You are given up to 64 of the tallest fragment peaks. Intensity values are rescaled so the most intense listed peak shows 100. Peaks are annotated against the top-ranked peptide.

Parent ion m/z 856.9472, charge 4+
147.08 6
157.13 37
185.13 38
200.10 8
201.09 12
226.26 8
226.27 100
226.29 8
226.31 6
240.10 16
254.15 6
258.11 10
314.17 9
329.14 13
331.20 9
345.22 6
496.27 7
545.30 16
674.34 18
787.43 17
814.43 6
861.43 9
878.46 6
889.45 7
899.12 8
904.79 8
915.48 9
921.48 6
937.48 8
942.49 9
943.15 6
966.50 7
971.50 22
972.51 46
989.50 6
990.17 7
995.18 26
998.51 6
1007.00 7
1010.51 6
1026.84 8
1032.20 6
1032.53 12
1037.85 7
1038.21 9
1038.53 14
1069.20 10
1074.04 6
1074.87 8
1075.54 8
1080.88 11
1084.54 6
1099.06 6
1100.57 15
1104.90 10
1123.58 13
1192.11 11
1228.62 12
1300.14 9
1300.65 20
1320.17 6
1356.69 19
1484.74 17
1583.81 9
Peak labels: 345.22 y3 | 545.30 y5 | 674.34 y6 | 787.43 y7 | 915.48 y8 | 972.51 y9 | 1100.57 y10 | 1228.62 y11 | 1356.69 y12 | 1484.74 y13 | 1583.81 y14 | 889.45 y16^2+ | 1074.04 y19^2+ | 1123.58 y20^2+ | 1192.11 y21^2+ | 1300.14 y23^2+ | 904.79 y24^3+ | 942.49 y25^3+ | 971.50 y26^3+ | 995.18 y27^3+ | 1037.85 y28^3+ | 1080.88 y29^3+ | 185.13 b2 | 314.17 b3 | 921.48 b17^2+ | 1099.06 b20^2+ | 937.48 y17-NH3^2+ | 157.13 a2 | 200.10 QA internal | 201.09 AE internal | 240.10 EQ-H2O internal | 258.11 EQ internal | 329.14 AEQ internal | 1300.65 y23^2+ isotope
Peptide call: LAEQASLLSEHVQQLGHVQQQQGQLEAEVAR
Certainty: 0.99
Elemental formula: C145H238N46O50
Share of listed intensity explained: 61%
Cleavages seen: 22 of 30
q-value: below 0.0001
Protein match: Kinesin motor domain-containing protein (CHLRE_13g588600v5, A0A2K3D0X3)
Position in protein: 438-468
Protein's organism: Chlamydomonas reinhardtii
Stretches of unproven order: L1-A2, S9-E10, Q13-L15, G16-H17, A27-E28, V29-R31

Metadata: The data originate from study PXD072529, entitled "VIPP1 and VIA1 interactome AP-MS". Species listed for the study: Synechocystis sp. PCC 6803 and Chlamydomonas reinhardtii. Sample details: extract: co-immunoprecipitation eluate, in-gel trypsin digest. The digest was prepared with trypsin. The peptide ions were fragmented by HCD.